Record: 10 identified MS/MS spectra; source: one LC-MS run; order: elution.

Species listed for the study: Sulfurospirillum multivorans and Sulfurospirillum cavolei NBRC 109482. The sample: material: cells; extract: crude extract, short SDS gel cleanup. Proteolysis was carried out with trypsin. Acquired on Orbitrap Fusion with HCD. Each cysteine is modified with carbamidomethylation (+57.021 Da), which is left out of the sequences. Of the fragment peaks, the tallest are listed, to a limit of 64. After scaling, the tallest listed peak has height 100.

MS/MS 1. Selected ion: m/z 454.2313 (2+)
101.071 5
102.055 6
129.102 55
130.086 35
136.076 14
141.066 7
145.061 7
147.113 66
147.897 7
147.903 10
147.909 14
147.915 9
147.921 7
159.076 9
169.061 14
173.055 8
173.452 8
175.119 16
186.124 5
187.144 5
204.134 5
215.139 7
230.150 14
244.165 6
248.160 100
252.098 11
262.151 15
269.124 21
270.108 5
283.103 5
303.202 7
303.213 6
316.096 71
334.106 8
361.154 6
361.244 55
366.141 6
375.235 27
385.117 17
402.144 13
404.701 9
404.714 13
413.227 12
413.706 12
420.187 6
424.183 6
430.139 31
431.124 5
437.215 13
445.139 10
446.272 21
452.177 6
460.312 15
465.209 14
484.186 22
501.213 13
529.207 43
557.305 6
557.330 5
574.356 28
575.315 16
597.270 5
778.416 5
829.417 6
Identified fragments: a1 = 102.055; y1-H2O = 129.102; y1-NH3 = 130.086; y1 = 147.113; a2 = 159.076; b2-H2O = 169.061; internal IT-CO = 187.144; internal IT = 215.139; y2-H2O = 230.150; y2 = 248.160; b3-CH4SO = 270.108; b3-H2O = 316.096; b3 = 334.106; internal M[+15.9949]NV = 361.154; y3 = 361.244; b4-H2O = 430.139; b4-NH3 = 431.124; y4 = 460.312; b5-H2O = 529.207; y5-NH3 = 557.330; y5 = 574.356; y7 = 778.416
Peptide candidates: {"EGM[+15.9949]NVITK": 0.99}
Bond coverage: 6 of 7

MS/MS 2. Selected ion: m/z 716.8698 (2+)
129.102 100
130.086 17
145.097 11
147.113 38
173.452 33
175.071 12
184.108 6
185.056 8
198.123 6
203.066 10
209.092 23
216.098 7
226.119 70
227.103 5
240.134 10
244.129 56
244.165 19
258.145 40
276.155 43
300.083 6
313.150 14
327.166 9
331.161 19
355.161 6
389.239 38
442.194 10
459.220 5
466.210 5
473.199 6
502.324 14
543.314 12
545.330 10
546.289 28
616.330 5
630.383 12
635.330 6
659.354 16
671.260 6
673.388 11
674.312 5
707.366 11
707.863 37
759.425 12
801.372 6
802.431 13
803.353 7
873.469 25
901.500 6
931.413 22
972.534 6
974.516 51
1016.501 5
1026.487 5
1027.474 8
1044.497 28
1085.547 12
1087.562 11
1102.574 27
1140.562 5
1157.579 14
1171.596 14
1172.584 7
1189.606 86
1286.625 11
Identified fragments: y1-H2O = 129.102; y1-NH3 = 130.086; y1 = 147.113; internal SQ = 216.098; b2-H2O = 226.119; b2-NH3 = 227.103; b2 = 244.129; y2-H2O = 258.145; y2 = 276.155; b3-H2O = 313.150; b3 = 331.161; y3 = 389.239; b4-NH3 = 442.194; b4 = 459.220; b8++ = 466.210; internal QTNE = 473.199; y4 = 502.324; y5 = 630.383; y11++ = 659.354; b6 = 674.312; precursor-H2O++ = 707.863; y6 = 759.425; b7 = 803.353; y7 = 873.469; b8 = 931.413; y8 = 974.516; a9 = 1016.501; b9-H2O = 1026.487; b9-NH3 = 1027.474; b9 = 1044.497; y9-NH3 = 1085.547; y9 = 1102.574; b10-NH3 = 1140.562; b10 = 1157.579; y10-H2O = 1171.596; y10-NH3 = 1172.584; y10 = 1189.606; b11 = 1286.625
Peptide candidates: {"DKSQTNEQIIEK": 0.99}
Bond coverage: 11 of 11

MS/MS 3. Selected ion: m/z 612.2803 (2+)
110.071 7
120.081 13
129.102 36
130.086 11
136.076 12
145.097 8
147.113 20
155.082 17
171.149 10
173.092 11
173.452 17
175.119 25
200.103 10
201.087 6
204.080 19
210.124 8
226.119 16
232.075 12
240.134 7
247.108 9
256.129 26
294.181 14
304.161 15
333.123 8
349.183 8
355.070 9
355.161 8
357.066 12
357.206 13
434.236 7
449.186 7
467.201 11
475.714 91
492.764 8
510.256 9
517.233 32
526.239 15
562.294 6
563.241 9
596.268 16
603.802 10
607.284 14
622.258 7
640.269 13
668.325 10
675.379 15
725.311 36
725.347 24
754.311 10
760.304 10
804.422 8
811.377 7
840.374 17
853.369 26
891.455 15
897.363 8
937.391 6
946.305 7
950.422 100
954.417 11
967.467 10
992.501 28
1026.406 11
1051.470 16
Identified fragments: Y immonium = 136.076; a2 = 145.097; b2-H2O = 155.082; b2 = 173.092; y1 = 175.119; internal PQ = 226.119; b3-H2O = 256.129; y2 = 304.161; internal PQE = 355.161; y7-NH3++ = 467.201; y7++ = 475.714; y8-H2O++ = 517.233; y8++ = 526.239; y4 = 596.268; y5 = 725.311; y6 = 853.369; y7 = 950.422; y8 = 1051.470
Peptide candidates: {"ATTPQEYEER": 0.99}
Bond coverage: 7 of 9
Likely co-fragmented peptide: GTHTDGANQNDGGTSEFK [z=3] - y1 = 147.113; y2 = 294.181; y4 = 510.256; b7 = 640.269; y6 = 668.325; y7 = 725.347; b8 = 754.311; y8 = 840.374; y9 = 954.417

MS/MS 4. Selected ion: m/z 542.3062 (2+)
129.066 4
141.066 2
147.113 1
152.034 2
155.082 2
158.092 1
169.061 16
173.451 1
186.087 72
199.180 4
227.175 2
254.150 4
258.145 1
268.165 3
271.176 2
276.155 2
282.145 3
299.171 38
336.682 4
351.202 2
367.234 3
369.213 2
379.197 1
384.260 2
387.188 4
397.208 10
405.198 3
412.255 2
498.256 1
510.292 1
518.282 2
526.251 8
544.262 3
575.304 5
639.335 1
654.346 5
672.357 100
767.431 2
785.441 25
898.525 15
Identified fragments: y1 = 147.113; internal PG = 155.082; a2 = 158.092; b2-NH3 = 169.061; b2 = 186.087; internal II-CO = 199.180; internal II = 227.175; y2-H2O = 258.145; internal IPG = 268.165; a3 = 271.176; y2 = 276.155; b3-NH3 = 282.145; b3 = 299.171; y6++ = 336.682; a4 = 384.260; y3-H2O = 387.188; internal PGLE = 397.208; y3 = 405.198; b4 = 412.255; y4 = 518.282; internal PGLEE = 526.251; y5 = 575.304; y6-H2O = 654.346; y6 = 672.357; y7-H2O = 767.431; y7 = 785.441; y8 = 898.525
Peptide candidates: {"GQIIPGLEEK": 0.99}
Bond coverage: 8 of 9

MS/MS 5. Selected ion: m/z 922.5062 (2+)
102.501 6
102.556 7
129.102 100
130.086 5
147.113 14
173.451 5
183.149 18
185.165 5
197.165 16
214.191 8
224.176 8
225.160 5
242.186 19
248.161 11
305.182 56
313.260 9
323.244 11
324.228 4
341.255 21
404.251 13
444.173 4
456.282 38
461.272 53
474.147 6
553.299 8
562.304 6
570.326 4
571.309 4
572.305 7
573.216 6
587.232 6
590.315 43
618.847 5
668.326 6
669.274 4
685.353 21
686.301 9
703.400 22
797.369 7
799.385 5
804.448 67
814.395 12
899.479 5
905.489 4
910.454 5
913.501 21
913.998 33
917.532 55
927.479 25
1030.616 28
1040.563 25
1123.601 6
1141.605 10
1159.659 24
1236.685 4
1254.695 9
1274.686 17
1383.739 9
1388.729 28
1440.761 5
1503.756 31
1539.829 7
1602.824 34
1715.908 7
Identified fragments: y1-H2O = 129.102; y1-NH3 = 130.086; y1 = 147.113; a2 = 214.191; b2-H2O = 224.176; b2-NH3 = 225.160; b2 = 242.186; y2 = 248.161; y3 = 305.182; a3 = 313.260; b3-H2O = 323.244; b3-NH3 = 324.228; b3 = 341.255; y4 = 404.251; internal VDND = 444.173; b4 = 456.282; y5 = 461.272; internal DNDE = 474.147; b5-NH3 = 553.299; b10-H2O++ = 562.304; b5 = 570.326; b10++ = 571.309; y6-H2O = 572.305; y6 = 590.315; b11-H2O++ = 618.847; b6-NH3 = 668.326; b6 = 685.353; y7 = 703.400; b7-NH3 = 797.369; y8 = 804.448; b7 = 814.395; a8 = 899.479; b8-NH3 = 910.454; precursor-H2O++ = 913.501; precursor-NH3++ = 913.998; y9 = 917.532; b8 = 927.479; y10 = 1030.616; b9 = 1040.563; b10-H2O = 1123.601; b10 = 1141.605; y11 = 1159.659; b11-H2O = 1236.685; b11 = 1254.695; y12 = 1274.686; b12 = 1383.739; y13 = 1388.729; b13 = 1440.761; y14 = 1503.756; b14 = 1539.829; y15 = 1602.824; y16 = 1715.908
Peptide candidates: {"KIVDNDEIITIEGVGTK": 0.99}
Bond coverage: 16 of 16

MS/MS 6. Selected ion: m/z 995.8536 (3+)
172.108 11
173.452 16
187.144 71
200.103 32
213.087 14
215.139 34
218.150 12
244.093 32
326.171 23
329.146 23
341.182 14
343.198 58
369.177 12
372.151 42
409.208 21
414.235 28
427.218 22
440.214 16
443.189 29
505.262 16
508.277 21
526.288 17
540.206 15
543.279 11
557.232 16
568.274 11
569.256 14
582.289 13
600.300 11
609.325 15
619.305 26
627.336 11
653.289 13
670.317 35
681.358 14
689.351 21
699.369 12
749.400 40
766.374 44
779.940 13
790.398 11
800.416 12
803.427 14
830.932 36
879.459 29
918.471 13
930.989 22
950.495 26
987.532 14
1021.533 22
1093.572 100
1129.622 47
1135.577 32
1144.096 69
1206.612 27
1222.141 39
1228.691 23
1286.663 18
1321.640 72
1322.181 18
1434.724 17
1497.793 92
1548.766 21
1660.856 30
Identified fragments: internal QA-CO = 172.108; a2 = 187.144; internal QA = 200.103; internal PD = 213.087; b2 = 215.139; b3-NH3 = 326.171; internal QAE = 329.146; b3 = 343.198; internal PGDV = 369.177; b4 = 414.235; internal TPDI = 427.218; y9-NH3++ = 508.277; internal PDITV = 526.288; b5 = 543.279; b6-H2O = 582.289; b6 = 600.300; b7-H2O = 681.358; internal PDITVY = 689.351; b7 = 699.369; y14++ = 749.400; b8 = 800.416; y7 = 803.427; y15++ = 830.932; b9-H2O = 879.459; y17++ = 930.989; y18++ = 987.532; y20++ = 1093.572; y10 = 1129.622; y21-NH3++ = 1135.577; y21++ = 1144.096; y23++ = 1222.141; y11 = 1228.691; y24++ = 1286.663; y25++ = 1322.181; y14 = 1497.793; y15 = 1660.856
Peptide candidates: {"TIQAEGVTPDITVYPGDVPTKANEQTLK": 0.99}
Bond coverage: 14 of 27
Likely co-fragmented peptide: DQQANIDANAALFNSAEAK [z=2] - y2 = 218.150; b2 = 244.093; b3 = 372.151; b4 = 443.189; y5 = 505.262; b5 = 557.232; y6 = 619.305; b6 = 670.317; y7 = 766.374; y9 = 950.495; y10 = 1021.533; y12 = 1206.612; y13 = 1321.640; y14 = 1434.724; y15 = 1548.766

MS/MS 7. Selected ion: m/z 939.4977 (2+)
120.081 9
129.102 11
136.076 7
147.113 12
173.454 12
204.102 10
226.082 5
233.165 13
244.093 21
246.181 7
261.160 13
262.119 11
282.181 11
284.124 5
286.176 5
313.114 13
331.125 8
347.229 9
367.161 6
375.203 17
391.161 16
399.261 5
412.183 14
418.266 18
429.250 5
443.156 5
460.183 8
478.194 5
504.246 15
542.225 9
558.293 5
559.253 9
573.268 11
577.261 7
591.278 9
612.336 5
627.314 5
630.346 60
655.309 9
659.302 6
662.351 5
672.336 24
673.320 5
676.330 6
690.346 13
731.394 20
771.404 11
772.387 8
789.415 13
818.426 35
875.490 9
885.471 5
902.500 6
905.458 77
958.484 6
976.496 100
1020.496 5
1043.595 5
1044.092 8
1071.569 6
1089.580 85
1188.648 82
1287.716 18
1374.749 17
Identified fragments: F immonium = 120.081; y1-H2O = 129.102; y1 = 147.113; internal NE-H2O = 226.082; a2 = 233.165; internal NE = 244.093; y2 = 246.181; b2 = 261.160; internal FN = 262.119; internal PDA = 284.124; internal SVV = 286.176; internal NES-H2O = 313.114; internal NES = 331.125; y3 = 347.229; b3 = 375.203; internal FNE = 391.161; internal SVVL = 399.261; y4 = 418.266; internal FNES = 478.194; b4 = 504.246; b5-H2O = 573.268; b5 = 591.278; y6-H2O = 612.336; y6 = 630.346; a6 = 662.351; b6-H2O = 672.336; b6-NH3 = 673.320; b6 = 690.346; y7 = 731.394; b7-H2O = 771.404; b7-NH3 = 772.387; b7 = 789.415; y8 = 818.426; b8-NH3 = 885.471; b8 = 902.500; y9 = 905.458; y10-H2O = 958.484; y10 = 976.496; y11-H2O = 1071.569; y11 = 1089.580; y12 = 1188.648; y13 = 1287.716; y14 = 1374.749
Peptide candidates: {"IFNESVVLASSTPDATVK": 0.99}
Bond coverage: 15 of 17

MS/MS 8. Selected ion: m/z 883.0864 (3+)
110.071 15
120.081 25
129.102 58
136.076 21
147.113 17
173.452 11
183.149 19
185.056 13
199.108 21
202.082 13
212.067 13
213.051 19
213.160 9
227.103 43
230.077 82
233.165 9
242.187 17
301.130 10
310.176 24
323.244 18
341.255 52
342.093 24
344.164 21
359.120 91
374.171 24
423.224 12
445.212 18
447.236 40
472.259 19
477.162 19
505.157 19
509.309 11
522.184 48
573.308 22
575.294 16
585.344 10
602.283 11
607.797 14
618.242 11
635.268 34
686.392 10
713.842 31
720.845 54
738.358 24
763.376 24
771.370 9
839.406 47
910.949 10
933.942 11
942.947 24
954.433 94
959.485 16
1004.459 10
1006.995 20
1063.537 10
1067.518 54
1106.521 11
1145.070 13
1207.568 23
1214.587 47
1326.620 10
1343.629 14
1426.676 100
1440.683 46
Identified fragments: H immonium = 110.071; F immonium = 120.081; y1-H2O = 129.102; Y immonium = 136.076; y1 = 147.113; internal TP = 199.108; a2 = 202.082; b2-H2O = 212.067; b2-NH3 = 213.051; internal PE = 227.103; b2 = 230.077; internal LK = 242.187; internal HY = 301.130; y2 = 310.176; b3-NH3 = 342.093; internal PVM[+15.9949] = 344.164; b3 = 359.120; internal PEF = 374.171; internal PVM[+15.9949]T = 445.212; y3 = 447.236; internal KPVM[+15.9949] = 472.259; b4-NH3 = 505.157; b4 = 522.184; y4 = 575.294; internal PEFLD = 602.283; y9++ = 607.797; b5-NH3 = 618.242; b5 = 635.268; y11++ = 720.845; y5 = 738.358; y12++ = 771.370; y6 = 839.406; y15-CH4SO++ = 910.949; y15-H2O++ = 933.942; y15++ = 942.947; y7 = 954.433; b8 = 959.485; y16++ = 1006.995; y17++ = 1063.537; y8 = 1067.518; b9 = 1106.521; y18++ = 1145.070; b10 = 1207.568; y9 = 1214.587; y10 = 1343.629; y11 = 1440.683
Peptide candidates: {"DNEYLKPVM[+15.9949]TPEFLDTYQHYK": 0.99}
Bond coverage: 18 of 20

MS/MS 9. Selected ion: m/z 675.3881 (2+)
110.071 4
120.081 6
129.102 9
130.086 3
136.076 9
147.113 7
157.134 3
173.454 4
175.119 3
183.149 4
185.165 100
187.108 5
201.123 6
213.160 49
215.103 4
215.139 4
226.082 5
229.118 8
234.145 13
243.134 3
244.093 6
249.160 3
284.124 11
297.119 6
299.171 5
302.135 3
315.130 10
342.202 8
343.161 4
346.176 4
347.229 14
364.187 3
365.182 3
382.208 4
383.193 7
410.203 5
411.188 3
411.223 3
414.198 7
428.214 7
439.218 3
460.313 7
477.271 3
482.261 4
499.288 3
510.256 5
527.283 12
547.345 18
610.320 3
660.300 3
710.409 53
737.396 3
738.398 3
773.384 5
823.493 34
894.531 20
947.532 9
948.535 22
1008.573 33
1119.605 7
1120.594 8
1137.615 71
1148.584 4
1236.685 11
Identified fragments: y1-H2O = 129.102; y1-NH3 = 130.086; Y immonium = 136.076; y1 = 147.113; a2 = 185.165; internal SI = 201.123; b2 = 213.160; internal EN-H2O = 226.082; internal VE = 229.118; y2 = 234.145; internal EN = 244.093; internal ENA-H2O = 297.119; internal NAI = 299.171; internal ENA = 315.130; b3 = 342.202; internal VEN = 343.161; internal IYS-H2O = 346.176; y3 = 347.229; internal IYS = 364.187; internal VENA = 414.198; internal ENAI = 428.214; b4-NH3 = 439.218; y4 = 460.313; internal IYSI = 477.271; a5 = 499.288; b5-NH3 = 510.256; b5 = 527.283; y5 = 547.345; y6 = 710.409; y7 = 823.493; y8 = 894.531; y9 = 1008.573; y10-H2O = 1119.605; y10-NH3 = 1120.594; y10 = 1137.615; y11 = 1236.685
Peptide candidates: {"IVENAIYSILSK": 0.99}
Bond coverage: 11 of 11

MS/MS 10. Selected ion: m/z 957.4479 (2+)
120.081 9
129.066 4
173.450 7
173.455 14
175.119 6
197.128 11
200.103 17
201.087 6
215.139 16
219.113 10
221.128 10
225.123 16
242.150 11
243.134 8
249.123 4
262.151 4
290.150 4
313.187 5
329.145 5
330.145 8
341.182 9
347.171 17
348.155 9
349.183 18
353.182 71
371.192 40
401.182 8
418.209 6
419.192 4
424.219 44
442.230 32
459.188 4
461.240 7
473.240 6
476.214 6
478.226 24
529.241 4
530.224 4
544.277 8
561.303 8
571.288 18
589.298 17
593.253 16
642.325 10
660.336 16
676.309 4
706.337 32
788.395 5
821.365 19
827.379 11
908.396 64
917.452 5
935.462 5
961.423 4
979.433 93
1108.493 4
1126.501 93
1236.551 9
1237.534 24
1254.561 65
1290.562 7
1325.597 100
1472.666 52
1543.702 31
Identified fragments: F immonium = 120.081; y1 = 175.119; internal QA = 200.103; a2 = 215.139; internal AF = 219.113; b2-H2O = 225.123; internal LQ = 242.150; b2 = 243.134; y2 = 262.151; internal AFA = 290.150; internal LQA = 313.187; internal QAF = 347.171; y3 = 349.183; b3-H2O = 353.182; b3 = 371.192; internal QAFA = 418.209; b4-H2O = 424.219; b4 = 442.230; y4 = 478.226; a5 = 561.303; b5-H2O = 571.288; b5 = 589.298; y5 = 593.253; b6-H2O = 642.325; b6 = 660.336; y6 = 706.337; b7 = 788.395; y7 = 821.365; y15-H2O++ = 827.379; y8 = 908.396; b8-H2O = 917.452; b8 = 935.462; y9-H2O = 961.423; y9 = 979.433; y10-H2O = 1108.493; y10 = 1126.501; y11-H2O = 1236.551; y11-NH3 = 1237.534; y11 = 1254.561; y12 = 1325.597; y13 = 1472.666; y14 = 1543.702
Peptide candidates: {"ELQAFAQFASDLDESSR": 0.99}
Bond coverage: 15 of 16